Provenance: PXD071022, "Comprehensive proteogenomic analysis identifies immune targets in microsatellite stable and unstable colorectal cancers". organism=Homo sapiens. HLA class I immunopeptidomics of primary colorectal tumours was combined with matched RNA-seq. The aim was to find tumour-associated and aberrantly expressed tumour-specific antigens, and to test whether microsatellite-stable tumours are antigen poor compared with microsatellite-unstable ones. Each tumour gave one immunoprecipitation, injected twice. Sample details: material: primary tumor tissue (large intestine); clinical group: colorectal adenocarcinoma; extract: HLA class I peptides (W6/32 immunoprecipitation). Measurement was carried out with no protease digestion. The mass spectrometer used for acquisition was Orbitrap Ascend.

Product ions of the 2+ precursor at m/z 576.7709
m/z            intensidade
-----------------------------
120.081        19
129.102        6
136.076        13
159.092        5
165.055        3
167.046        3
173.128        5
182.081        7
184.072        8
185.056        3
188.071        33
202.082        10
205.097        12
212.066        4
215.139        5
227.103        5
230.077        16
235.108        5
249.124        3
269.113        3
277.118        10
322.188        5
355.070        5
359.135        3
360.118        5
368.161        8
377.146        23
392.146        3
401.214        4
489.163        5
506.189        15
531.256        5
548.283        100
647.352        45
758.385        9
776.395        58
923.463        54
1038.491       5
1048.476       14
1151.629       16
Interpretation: NDFEVPERF
Reliability: 99%
Other candidates: none in contention
Formula: C52H73N13O17 | Theoretical neutral mass: 1151.5247 Da | Explained intensity: 72% | Bond coverage: 6 of 8 | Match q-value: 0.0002 | Taxon: Homo sapiens | Order not shown by the fragments: P6-E7, R8-F9
Peak annotations:
ion	m/z
y2	322.188
y4	548.283
y5	647.352
y6	776.395
y7	923.463
y8	1038.491
b2	230.077
b3	377.146
b4	506.189
y4-NH3	531.256
y6-H2O	758.385
b2-H2O	212.066
b3-H2O	359.135
b3-NH3	360.118
b4-NH3	489.163
a2	202.082
internal PE	227.103
internal FE-CO	249.124
internal FE	277.118
internal DFE	392.146
F immonium	120.081